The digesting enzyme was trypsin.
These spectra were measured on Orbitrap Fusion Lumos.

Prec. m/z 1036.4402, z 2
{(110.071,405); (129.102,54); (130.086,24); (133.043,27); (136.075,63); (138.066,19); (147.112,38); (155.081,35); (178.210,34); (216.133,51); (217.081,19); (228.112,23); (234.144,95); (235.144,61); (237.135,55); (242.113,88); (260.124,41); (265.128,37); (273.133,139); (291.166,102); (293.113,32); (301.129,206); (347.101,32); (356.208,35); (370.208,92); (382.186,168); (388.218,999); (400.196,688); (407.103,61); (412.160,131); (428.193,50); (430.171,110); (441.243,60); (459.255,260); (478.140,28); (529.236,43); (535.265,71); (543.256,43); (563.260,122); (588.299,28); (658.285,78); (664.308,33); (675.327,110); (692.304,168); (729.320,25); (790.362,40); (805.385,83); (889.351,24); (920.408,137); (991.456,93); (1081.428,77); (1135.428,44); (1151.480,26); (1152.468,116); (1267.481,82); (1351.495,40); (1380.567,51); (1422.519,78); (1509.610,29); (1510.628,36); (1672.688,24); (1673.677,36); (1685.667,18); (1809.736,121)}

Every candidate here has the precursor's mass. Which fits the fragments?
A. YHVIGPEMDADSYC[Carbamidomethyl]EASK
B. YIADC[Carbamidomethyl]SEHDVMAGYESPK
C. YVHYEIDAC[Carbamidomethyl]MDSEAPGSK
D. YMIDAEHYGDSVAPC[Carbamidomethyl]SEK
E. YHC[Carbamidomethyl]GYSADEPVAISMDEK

Best fit: C

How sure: high, 99%
Interpreted peaks: {"110.071": "imm(H)", "129.102": "y1-H2O", "130.086": "y1-NH3", "133.043": "imm(C(cam))", "136.075": "imm(Y)", "147.112": "y1", "155.081": "internal PG", "216.133": "y2-H2O", "217.081": "internal SE", "234.144": "y2", "235.144": "a2", "237.135": "internal VH", "242.113": "internal PGS", "273.133": "internal HY-CO", "291.166": "y3", "293.113": "internal YE", "301.129": "internal HY", "347.101": "internal DAC[Carbamidomethyl]", "370.208": "y4-H2O", "382.186": "b3-H2O", "388.218": "y4", "400.196": "b3", "407.103": "internal C[Carbamidomethyl]MD", "412.160": "internal HYE-H2O", "430.171": "internal HYE", "441.243": "y5-H2O", "459.255": "y5", "478.140": "internal DAC[Carbamidomethyl]M", "529.236": "internal VHYE", "535.265": "a4", "543.256": "internal HYEI", "563.260": "b4", "588.299": "y6", "664.308": "a5", "675.327": "y7", "692.304": "b5", "790.362": "y8", "805.385": "b6", "920.408": "b7", "991.456": "b8", "1081.428": "y10", "1135.428": "y11-NH3", "1151.480": "b9", "1152.468": "y11", "1267.481": "y12", "1380.567": "y13", "1509.610": "y14", "1672.688": "y15", "1809.736": "y16"}